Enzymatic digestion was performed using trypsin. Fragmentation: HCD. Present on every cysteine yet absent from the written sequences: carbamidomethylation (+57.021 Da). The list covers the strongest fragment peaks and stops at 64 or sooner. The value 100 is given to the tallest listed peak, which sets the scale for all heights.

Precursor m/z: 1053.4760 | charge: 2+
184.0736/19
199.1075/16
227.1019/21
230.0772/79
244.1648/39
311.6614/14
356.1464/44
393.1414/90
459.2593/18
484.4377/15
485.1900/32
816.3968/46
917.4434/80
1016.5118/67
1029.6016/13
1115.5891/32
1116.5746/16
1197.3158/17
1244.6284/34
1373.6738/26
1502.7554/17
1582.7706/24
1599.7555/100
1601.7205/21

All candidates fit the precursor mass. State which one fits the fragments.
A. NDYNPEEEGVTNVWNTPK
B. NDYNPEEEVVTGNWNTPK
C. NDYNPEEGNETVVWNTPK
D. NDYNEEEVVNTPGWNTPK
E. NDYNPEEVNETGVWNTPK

Chosen: B (NDYNPEEEVVTGNWNTPK). Tally of matched b and y ions: 8 for A, 11 for B, 7 for C, 5 for D and 7 for E.

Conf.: very strong
Ion assignments: [(244.16, "y2 +PK"), (459.26, "y4 +NT"), (816.40, "y7 +GNW"), (917.44, "y8 +T"), (1016.51, "y9 +V"), (1115.59, "y10 +V"), (1244.63, "y11 +E"), (1373.67, "y12 +E"), (1599.76, "y14 +PE"), (230.08, "b2 +ND"), (393.14, "b3 +Y"), (199.11, "TP internal"), (227.10, "PE internal"), (356.15, "PEE internal"), (485.19, "PEEE internal")]